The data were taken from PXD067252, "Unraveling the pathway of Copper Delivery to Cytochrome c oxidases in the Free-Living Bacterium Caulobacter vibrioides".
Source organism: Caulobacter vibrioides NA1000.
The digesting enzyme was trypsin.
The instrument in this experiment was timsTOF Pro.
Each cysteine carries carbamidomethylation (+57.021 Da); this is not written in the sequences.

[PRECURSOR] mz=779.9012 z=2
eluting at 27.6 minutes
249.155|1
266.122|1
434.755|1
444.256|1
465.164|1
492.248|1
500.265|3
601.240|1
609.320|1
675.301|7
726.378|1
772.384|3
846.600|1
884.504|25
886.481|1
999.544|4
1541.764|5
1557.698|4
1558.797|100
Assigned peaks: 465.164 internal YADD; 500.265 y9++; 675.301 b6; 884.504 y8; 999.544 y9; 1558.797 precursor
Matches:
1) PLYADDPTLAGNRR, probability 60%